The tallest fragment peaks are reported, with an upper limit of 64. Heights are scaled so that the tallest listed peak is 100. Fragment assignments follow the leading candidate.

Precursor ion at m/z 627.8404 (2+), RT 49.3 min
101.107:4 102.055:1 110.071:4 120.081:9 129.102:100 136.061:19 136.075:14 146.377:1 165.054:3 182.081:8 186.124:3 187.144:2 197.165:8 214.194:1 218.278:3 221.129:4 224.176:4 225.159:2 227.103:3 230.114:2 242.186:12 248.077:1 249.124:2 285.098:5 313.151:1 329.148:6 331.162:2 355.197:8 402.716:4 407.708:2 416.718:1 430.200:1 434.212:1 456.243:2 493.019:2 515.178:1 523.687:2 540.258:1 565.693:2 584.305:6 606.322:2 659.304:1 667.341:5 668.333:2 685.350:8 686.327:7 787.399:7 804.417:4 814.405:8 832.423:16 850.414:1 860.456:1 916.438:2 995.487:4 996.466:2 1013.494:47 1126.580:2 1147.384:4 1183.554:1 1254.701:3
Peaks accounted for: 182.081 y1+ +Y | 329.148 y2+ +F | 430.200 y3+ +T | 659.304 y5+ +TQ | 787.399 y6+ +K | 916.438 y7+ +E | 1013.494 y8+ +P | 1126.580 y9+ +L | 242.186 b2+ +KL | 995.487 y8-H2O+ | 996.466 y8-NH3+ | 224.176 b2-H2O+ | 225.159 b2-NH3+ | 101.107 a1+ | 214.194 a2+ | 313.151 internal-TQT-H2O | 331.162 internal-TQT | 355.197 internal-PEK | 456.243 internal-PEKT | 584.305 internal-PEKTQ | 685.350 internal-PEKTQT | 102.055 E immonium | 120.081 F immonium | 136.075 Y immonium
Call: KLPEKTQTFY
Probability correct: 0.99
Modifications: none; Theoretical neutral mass: 1253.6656 Da; Cleavages seen: 8 of 9; From protein: Integrator complex subunit 14 (INTS14, Q96SY0); Position in protein: 425-434; Taxon: Homo sapiens; Stretches of unproven order: T6-Q7

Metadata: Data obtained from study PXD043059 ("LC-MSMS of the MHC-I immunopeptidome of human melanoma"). The sample material stems from Homo sapiens. Conditions of this sample: extract: MHC class I immunoprecipitated peptides. The analysis was done without digesting the sample with a protease. Mass spectrometer: orbitrap.